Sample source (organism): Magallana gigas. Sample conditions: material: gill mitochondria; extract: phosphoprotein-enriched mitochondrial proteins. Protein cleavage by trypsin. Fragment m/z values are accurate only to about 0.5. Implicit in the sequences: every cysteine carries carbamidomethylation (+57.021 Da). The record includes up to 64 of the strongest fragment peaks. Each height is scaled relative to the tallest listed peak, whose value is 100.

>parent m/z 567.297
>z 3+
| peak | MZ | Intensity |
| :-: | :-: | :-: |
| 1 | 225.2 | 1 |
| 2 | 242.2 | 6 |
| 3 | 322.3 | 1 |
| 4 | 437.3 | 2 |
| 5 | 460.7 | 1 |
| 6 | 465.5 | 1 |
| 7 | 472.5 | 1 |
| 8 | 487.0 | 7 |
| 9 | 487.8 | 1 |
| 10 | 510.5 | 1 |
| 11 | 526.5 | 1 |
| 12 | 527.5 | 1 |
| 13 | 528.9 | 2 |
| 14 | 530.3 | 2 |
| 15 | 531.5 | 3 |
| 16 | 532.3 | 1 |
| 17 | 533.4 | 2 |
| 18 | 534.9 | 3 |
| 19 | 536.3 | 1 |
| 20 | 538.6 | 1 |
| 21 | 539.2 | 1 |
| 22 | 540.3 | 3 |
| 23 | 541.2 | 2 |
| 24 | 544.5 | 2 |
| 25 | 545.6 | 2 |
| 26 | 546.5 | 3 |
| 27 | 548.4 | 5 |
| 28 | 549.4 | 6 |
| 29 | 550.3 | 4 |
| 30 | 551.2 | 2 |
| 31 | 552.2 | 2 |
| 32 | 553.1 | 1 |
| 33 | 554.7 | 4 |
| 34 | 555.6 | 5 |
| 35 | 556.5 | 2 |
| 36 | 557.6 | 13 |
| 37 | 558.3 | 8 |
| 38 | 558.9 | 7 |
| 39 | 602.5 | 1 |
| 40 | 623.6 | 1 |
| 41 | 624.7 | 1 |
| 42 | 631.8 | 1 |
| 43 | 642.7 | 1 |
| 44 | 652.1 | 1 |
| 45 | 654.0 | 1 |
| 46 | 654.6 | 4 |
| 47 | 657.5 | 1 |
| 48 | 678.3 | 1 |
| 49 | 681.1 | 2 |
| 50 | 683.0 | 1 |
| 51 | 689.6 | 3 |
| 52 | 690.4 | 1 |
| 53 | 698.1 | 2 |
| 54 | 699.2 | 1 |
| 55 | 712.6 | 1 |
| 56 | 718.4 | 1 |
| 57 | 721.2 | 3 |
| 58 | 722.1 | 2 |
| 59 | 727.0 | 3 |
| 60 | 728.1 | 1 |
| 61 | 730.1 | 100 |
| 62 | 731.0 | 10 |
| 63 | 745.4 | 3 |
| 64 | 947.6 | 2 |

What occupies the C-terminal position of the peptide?
R, arginine.

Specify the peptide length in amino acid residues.
The peptide has 15 residues.

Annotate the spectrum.
y13^2 730.1
y13^3 487.0
b2 242.2
b10^2 540.3
y10-H2O^2 558.9
b5-H2O 548.4
b5-NH3 549.4
b10-H2O^2 531.5

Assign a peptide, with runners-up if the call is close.
IQPINVDKNGAIDM(ox)R
Estimated confidence: near certain

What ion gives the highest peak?
mz=730.1; ion=y13^2; description=the last 13 residues (PINVDKNGAIDMR), charge 2+

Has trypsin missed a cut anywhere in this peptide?
1 missed, following K8.

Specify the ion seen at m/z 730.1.
You are looking at y13^2 at m/z 730.1, which corresponds to the last 13 residues (PINVDKNGAIDMR), charge 2+.